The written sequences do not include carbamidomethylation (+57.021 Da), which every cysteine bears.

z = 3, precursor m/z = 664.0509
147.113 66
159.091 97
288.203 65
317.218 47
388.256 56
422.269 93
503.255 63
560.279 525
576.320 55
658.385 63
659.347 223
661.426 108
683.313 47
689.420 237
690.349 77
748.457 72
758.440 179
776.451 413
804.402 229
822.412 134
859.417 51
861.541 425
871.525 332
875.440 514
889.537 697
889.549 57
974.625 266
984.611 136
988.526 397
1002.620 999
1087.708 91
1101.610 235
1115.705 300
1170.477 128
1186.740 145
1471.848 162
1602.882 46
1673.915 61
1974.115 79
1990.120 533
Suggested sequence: GKRPIHSILIANNGMAAVK (0.99)
Molecular formula: C87H152N28O23S; Theoretical neutral mass: 1989.1306 Da; Neutral mass: 1989.131 Da; Order not fixed by the main ion series: G1-H6, A17-V18
Fragment ions: 147.113 (y1), 317.218 (y3), 388.256 (y4), 576.320 (y6), 661.426 (a6), 689.420 (b6), 748.457 (a7), 758.440 (b7-H2O), 776.451 (b7), 804.402 (y8), 861.541 (a8), 871.525 (b8-H2O), 875.440 (y9), 889.537 (b8), 974.625 (a9), 984.611 (b9-H2O), 988.526 (y10), 1002.620 (b9), 1087.708 (a10), 1101.610 (y11), 1115.705 (b10), 1186.740 (b11), 1471.848 (b14), 1602.882 (b15), 1673.915 (b16)

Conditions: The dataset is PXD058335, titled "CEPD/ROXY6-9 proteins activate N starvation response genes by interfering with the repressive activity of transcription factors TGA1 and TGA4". Derived from Arabidopsis thaliana. Proximity labeling (TurboID) was used to identify proteins near the glutaredoxin-like protein ROXY9/CEPD in Arabidopsis roots, to understand how CEPDs activate nitrogen starvation response genes through TGA1/TGA4 transcription factors. Roots from UBQ10:HA2-TurboID-ROXY9 lines (cepd quadruple mutant background) and a UBQ10:HA2-TurboID control line, grown under full-nutrition or full-to-low nitrogen transfer regimes, were biotin-labeled in 4 independent experiments. Recorded for this sample: strain: Col-0; material: root; treatment: biotin 150 µM, 1 h; extract: streptavidin pull-down of biotinylated proteins. Protease: trypsin. Mass spectrometer used: Q Exactive HF. Processing: isotope clusters collapsed and converted to charge 1; other peaks left as measured.